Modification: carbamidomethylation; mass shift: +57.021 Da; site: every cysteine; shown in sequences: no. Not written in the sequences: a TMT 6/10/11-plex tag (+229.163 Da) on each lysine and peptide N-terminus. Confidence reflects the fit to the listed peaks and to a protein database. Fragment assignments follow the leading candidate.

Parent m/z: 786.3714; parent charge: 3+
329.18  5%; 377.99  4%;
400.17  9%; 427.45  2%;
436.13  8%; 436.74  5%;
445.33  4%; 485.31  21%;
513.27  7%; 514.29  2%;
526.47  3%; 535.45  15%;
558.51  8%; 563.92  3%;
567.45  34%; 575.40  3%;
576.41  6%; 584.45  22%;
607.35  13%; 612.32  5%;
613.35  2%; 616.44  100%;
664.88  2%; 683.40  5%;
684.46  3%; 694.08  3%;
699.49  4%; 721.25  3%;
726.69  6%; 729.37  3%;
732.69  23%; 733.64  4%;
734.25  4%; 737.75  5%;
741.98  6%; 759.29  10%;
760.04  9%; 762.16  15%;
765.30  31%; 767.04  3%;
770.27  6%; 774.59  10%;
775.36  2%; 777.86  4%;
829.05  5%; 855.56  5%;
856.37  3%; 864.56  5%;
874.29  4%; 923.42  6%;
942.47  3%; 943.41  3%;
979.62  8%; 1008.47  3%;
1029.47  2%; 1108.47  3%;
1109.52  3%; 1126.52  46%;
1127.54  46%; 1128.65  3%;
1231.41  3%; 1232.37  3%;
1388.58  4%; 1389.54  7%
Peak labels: b4-H3PO4²⁺ = 329.18 | y4 = 400.17 | b6-H3PO4²⁺ = 436.13 | b6²⁺ = 485.31 | y5 = 513.27 | y5 isotope = 514.29 | b7²⁺ = 558.51 | y12²⁺ = 563.92 | b8-H3PO4²⁺ = 567.45 | b8-H2O²⁺ = 607.35 | b8²⁺ = 616.44 | y7 = 683.40 | y7 isotope = 684.46 | y9 = 855.56 | y9 isotope = 856.37 | y10 = 942.47 | b16²⁺ = 979.62 | y11 = 1029.47 | y12 = 1126.52 | b8 = 1231.41 | y14 = 1388.58
Best candidate: S(ph)RSDVDM(ox)DPSSATAVLGPAR, probability 65%; or SRS(ph)DVDM(ox)DPSSATAVLGPAR, probability 35%
Observed mass: 2356.092 Da

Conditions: Taxonomy: Homo sapiens. Sample details: material: liver biopsy; clinical group: chronic hepatitis C virus infection; treatment: before and after direct-acting antiviral therapy mixed in TMT plex. Spectra from Orbitrap Fusion. The fragment scans are low resolution (about ±0.5 m/z).